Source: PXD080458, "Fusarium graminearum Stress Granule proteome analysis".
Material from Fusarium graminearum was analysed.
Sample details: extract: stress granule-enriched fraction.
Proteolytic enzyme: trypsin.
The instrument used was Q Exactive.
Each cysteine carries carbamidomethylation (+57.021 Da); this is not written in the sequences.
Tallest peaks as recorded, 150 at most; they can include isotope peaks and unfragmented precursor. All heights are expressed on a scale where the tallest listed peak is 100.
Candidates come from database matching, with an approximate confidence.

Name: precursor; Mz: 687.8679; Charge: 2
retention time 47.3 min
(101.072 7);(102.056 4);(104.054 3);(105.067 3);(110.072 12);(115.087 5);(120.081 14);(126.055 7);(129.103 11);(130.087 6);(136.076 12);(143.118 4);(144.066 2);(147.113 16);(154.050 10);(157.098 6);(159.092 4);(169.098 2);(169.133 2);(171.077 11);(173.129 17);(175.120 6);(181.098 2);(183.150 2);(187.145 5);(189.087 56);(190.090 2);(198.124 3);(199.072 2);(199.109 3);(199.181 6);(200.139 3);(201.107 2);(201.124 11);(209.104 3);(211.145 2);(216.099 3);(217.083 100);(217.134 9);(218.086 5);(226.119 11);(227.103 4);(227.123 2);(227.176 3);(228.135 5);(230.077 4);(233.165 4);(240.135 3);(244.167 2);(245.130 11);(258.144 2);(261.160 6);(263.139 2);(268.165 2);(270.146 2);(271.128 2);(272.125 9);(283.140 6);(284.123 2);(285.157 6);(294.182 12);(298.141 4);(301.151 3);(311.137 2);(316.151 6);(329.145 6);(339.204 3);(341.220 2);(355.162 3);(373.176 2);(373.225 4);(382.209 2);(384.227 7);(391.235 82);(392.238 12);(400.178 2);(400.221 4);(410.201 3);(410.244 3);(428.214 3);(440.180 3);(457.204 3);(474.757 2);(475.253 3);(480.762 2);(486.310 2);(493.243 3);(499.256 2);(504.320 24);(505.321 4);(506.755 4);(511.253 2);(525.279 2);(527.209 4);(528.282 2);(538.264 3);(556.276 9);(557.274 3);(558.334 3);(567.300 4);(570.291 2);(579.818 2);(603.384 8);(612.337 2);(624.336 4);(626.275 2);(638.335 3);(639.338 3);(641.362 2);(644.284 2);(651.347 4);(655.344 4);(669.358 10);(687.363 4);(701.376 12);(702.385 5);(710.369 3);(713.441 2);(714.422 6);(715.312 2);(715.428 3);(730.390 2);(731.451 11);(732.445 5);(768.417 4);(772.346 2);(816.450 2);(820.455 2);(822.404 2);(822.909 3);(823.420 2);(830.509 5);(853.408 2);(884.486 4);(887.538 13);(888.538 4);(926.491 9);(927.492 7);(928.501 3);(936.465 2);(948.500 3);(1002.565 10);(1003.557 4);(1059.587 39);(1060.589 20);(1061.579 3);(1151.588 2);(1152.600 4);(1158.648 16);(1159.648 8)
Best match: SEVGDGVQVLPFK, confident, 99%
Modifications: none | Calculated mass: 1373.7191 Da | Share of listed intensity explained: 61% | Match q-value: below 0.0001 | Protein's organism: Gibberella zeae | Order not fixed by the main ion series: S1-E2
Labelled peaks:
y1	147.113
y2	294.182
y3	391.235
y4	504.320
y5	603.384
y6	731.451
y7	830.509
y8	887.538
y9	1002.565
y10	1059.587
y11	1158.648
b2	217.083
b3	316.151
b4	373.176
b7	644.284
b8	772.346
y1-H2O	129.103
y1-NH3	130.087
y3-H2O	373.225
y4-H2O	486.310
y6-NH3	714.422
b2-H2O	199.072
b3-H2O	298.141
b4-H2O	355.162
b6-H2O	527.209
b7-H2O	626.275
b9-H2O	853.408
a2	189.087
internal-VG	157.098
internal-LP-CO	183.150
internal-VQ-CO	200.139
internal-LP	211.145
internal-PF-CO	217.134
internal-VQ	228.135
internal-GDG	230.077
internal-PF	245.130
internal-VGD	272.125
internal-GVQ	285.157
internal-VGDG	329.145
internal-QVL	341.220
internal-GVQV	384.227
Imm-Q	101.072
Imm-E	102.056
Imm-F	120.081
a2 iso1	190.090
b2 iso1	218.086
y3 iso1	392.238
y4 iso1	505.321
y6-NH3 iso1	715.428
y8 iso1	888.538
y10 iso1	1060.589
y11 iso1	1159.648